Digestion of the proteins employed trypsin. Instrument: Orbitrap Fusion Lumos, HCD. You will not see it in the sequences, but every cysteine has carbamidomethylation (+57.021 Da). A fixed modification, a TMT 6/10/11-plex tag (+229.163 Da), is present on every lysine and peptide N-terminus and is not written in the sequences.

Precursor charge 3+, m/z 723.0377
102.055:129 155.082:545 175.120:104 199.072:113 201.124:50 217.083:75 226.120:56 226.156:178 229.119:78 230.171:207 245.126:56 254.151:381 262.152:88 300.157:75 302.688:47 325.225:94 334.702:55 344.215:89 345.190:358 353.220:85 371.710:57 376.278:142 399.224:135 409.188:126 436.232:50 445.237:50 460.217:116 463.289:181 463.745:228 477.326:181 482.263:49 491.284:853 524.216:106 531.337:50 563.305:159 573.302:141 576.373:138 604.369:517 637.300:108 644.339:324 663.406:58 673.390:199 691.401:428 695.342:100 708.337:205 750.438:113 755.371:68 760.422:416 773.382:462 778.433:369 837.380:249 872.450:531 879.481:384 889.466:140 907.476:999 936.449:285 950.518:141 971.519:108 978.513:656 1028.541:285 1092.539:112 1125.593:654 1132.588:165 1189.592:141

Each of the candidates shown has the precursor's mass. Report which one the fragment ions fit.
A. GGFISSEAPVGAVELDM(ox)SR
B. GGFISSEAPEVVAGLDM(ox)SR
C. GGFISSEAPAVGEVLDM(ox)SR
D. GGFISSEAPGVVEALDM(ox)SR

Option: D; peptide: GGFISSEAPGVVEALDM(ox)SR. Ion matches (b and y): 16 for A, 15 for B, 15 for C and 19 for D.

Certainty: 0.99
Matched peaks: {"907.476": "b7", "491.284": "b3", "978.513": "b8", "1125.593": "y11-CH4SO", "155.082": "PG internal", "872.450": "y8-CH4SO", "604.369": "b4", "773.382": "y7-CH4SO", "691.401": "b5", "760.422": "b6-H2O", "879.481": "a7", "254.151": "PGV internal", "778.433": "b6", "345.190": "y3-CH4SO", "644.339": "y6-CH4SO", "1028.541": "y10-CH4SO", "936.449": "y8", "837.380": "y7", "230.171": "cleaved tag", "708.337": "y6", "673.390": "b5-H2O", "463.289": "a3", "1132.588": "b10", "950.518": "a8", "573.302": "y5-CH4SO", "1189.592": "y11", "889.466": "b7-H2O", "576.373": "a4", "399.224": "VVEA internal", "102.055": "imm. E", "409.188": "y3", "460.217": "y8-NH3^2", "199.072": "SE-H2O internal", "750.438": "a6", "1092.539": "y10", "637.300": "y5", "971.519": "y9-CH4SO", "524.216": "y4", "175.120": "y1", "695.342": "y13^2", "344.215": "b2", "262.152": "y2", "353.220": "PGVV internal", "229.119": "VE internal", "300.157": "VEA internal", "217.083": "SE internal", "663.406": "a5", "245.126": "y2-NH3", "226.120": "APG internal", "201.124": "IS internal", "482.263": "PGVVE internal"}